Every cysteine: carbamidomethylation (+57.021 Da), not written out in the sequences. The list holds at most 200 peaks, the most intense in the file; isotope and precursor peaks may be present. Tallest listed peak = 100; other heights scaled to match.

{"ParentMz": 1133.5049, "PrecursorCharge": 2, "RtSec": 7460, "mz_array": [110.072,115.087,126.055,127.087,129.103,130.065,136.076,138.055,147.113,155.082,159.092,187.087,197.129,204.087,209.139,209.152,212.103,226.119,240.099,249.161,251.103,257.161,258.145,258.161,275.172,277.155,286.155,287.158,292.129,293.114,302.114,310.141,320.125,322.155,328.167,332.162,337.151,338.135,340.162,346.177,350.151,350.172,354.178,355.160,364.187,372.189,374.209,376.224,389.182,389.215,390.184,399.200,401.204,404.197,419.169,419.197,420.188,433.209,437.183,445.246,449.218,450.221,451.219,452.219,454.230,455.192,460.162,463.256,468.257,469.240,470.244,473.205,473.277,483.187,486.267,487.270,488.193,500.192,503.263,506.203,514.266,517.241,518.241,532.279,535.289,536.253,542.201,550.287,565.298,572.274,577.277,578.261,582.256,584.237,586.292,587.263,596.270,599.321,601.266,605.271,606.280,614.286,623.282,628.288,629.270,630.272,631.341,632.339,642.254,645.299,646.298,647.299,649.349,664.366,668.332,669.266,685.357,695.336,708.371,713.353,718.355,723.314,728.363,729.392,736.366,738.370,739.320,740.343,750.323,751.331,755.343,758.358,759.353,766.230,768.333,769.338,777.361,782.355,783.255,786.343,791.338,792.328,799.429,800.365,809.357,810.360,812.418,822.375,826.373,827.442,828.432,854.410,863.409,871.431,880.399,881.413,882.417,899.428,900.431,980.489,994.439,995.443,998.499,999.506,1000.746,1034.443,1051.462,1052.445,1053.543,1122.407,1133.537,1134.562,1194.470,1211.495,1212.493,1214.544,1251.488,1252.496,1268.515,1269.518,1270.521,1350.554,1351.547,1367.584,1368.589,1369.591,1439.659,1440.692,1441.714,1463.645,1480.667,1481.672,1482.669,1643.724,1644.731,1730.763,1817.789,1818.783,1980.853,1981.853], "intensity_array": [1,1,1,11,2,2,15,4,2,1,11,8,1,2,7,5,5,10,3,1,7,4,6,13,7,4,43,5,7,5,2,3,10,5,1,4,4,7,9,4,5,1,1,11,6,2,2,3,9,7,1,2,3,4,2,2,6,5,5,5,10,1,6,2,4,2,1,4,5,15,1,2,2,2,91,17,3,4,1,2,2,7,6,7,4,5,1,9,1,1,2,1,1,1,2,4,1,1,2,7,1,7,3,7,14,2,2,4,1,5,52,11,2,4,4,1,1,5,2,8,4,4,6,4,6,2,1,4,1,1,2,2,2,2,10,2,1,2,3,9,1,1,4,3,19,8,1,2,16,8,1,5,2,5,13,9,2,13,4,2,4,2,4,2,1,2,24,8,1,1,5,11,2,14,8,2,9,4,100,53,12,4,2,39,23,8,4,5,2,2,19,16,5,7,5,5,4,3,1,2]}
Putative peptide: VWYSSYLVGCGNAYCPNQK [99%]
Mods: only the fixed ones; Elemental formula: C101H144N26O30S2; Theoretical neutral mass: 2264.9983 Da; Mass error: -1.4 ppm; Share of listed intensity explained: 69%; Cleavages seen: 17 of 18; Neutral mass: 2264.995 Da
Peak assignments:
129.103 y1-H2O
136.076 Y immonium
147.113 y1
159.092 W immonium
212.103 internal-PN
249.161 internal-YL-CO
251.103 internal-YS
257.161 y2-H2O
258.145 y2-NH3
258.161 a2
275.172 y2
277.155 internal-YL
286.155 b2
287.158 b2 iso1
320.125 internal-YSS-H2O
322.155 internal-WY-CO
338.135 internal-YSS
340.162 internal-PNQ
346.177 internal-SYL-H2O
350.151 internal-WY
364.187 internal-SYL
372.189 y3-NH3
376.224 internal-YLV
389.215 y3
419.169 internal-WYS-H2O
437.183 internal-WYS
449.218 b3
450.221 b3 iso1
451.219 internal-SSYL
452.219 internal-SSYL iso1
463.256 internal-SYLV
468.257 y4-H2O
469.240 y4-NH3
470.244 y4-NH3 iso1
486.267 y4
487.270 y4 iso1
500.192 internal-CPNQ
536.253 b4
605.271 b5-H2O
606.280 b5-H2O iso1
623.282 b5
629.270 y5-NH3
630.272 y5-NH3 iso1
646.298 y5
647.299 y5 iso1
768.333 b6-H2O
769.338 b6-H2O iso1
786.343 b6
792.328 y6-NH3
809.357 y6
810.360 y6 iso1
822.375 y14++
871.431 a7
880.399 y7
899.428 b7
900.431 b7 iso1
980.489 b8-H2O
994.439 y8
995.443 y8 iso1
998.499 b8
999.506 b8 iso1
1034.443 y9-NH3
1051.462 y9
1194.470 y10-NH3
1211.495 y10
1212.493 y10 iso1
1251.488 y11-NH3
1252.496 y11-NH3 iso1
1268.515 y11
1269.518 y11 iso1
1270.521 y11 iso2
1350.554 y12-NH3
1351.547 y12-NH3 iso1
1367.584 y12
1368.589 y12 iso1
1369.591 y12 iso2
1463.645 y13-NH3
1480.667 y13
1481.672 y13 iso1
1482.669 y13 iso2
1643.724 y14
1644.731 y14 iso1
1730.763 y15
1817.789 y16
1818.783 y16 iso1
1980.853 y17
1981.853 y17 iso1

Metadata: Sample: Homo sapiens. Experimental condition: material: stimulated saliva; extract: LysC and trypsin digest; method: nano-LC C18 reversed phase, Q Exactive HF, top12 DDA HCD. Fragmentation used: HCD.